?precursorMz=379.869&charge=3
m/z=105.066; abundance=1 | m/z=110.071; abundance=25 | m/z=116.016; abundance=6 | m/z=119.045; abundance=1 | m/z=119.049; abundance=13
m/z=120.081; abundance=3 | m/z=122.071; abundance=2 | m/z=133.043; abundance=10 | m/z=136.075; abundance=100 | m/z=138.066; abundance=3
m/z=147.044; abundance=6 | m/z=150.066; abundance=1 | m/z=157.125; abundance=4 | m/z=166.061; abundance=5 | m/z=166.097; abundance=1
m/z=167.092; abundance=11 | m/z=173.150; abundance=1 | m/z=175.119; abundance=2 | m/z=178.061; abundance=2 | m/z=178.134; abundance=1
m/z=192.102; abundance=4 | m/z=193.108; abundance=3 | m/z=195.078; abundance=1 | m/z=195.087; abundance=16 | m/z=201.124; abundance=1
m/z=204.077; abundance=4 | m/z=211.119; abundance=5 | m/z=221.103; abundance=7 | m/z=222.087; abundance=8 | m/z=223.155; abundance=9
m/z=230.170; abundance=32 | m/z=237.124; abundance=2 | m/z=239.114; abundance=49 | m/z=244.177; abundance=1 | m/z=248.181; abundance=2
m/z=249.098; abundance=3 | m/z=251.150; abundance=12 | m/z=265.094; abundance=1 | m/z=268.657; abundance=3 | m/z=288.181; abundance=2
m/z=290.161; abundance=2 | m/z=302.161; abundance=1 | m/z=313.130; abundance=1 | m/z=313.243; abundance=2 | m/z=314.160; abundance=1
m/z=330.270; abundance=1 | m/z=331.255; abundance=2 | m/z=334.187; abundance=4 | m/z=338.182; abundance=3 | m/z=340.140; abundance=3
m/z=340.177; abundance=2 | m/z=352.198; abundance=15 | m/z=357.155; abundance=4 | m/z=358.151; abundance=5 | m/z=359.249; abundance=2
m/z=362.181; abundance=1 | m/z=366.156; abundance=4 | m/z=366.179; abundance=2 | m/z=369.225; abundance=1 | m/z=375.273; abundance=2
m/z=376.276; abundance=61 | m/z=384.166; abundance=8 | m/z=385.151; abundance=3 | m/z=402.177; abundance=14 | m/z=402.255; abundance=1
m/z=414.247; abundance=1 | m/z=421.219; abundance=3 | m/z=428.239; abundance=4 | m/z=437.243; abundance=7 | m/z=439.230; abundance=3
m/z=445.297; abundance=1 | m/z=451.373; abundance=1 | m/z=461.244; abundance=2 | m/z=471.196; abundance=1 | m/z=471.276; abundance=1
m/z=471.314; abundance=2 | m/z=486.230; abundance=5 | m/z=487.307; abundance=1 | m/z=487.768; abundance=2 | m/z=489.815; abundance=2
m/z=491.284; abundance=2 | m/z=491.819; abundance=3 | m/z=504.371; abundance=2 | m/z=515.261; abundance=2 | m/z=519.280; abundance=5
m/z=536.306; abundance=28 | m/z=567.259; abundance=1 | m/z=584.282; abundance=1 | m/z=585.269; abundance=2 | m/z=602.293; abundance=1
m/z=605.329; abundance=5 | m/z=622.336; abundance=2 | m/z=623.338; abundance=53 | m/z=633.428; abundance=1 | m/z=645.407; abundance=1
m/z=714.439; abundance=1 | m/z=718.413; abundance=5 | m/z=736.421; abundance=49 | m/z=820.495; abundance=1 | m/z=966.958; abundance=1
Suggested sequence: YTHLSC(+57.02)K(+229.16)
How sure: very high, 99%
Competing matches: none
Chemical formula: C47[13C]4H81N12[15N]O14S; Matched intensity: 74%; Bond coverage: 6 of 6; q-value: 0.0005; Protein match: Acrosin (CFI, A0ABI7ZBP8); Observed mass: 1136.585 Da
Peak assignments: 110.071 (immonium H), 133.043 (immonium C(cam)), 136.075 (immonium Y), 201.124 (internal LS), 211.119 (internal TH-CO), 221.103 (internal TH-H2O), 223.155 (internal HL-CO), 230.170 (intact tag), 237.124 (a2), 239.114 (internal TH), 251.150 (internal HL), 268.657 (y2(2+)), 334.187 (internal THL-H2O), 338.182 (internal HLS), 352.198 (internal THL), 359.249 (y1-NH3), 376.276 (y1), 384.166 (b3-H2O), 402.177 (b3), 428.239 (y5-H2O(2+)), 437.243 (y5(2+)), 439.230 (internal THLS), 487.768 (y6(2+)), 515.261 (b4), 519.280 (y2-NH3), 536.306 (y2), 584.282 (b5-H2O), 602.293 (b5), 605.329 (y3-H2O), 623.338 (y3), 718.413 (y4-H2O), 736.421 (y4)

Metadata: Sample from Felis catus. Sample conditions: material: kidney medulla. Proteins were proteolysed with trypsin. Run on Orbitrap Fusion Lumos.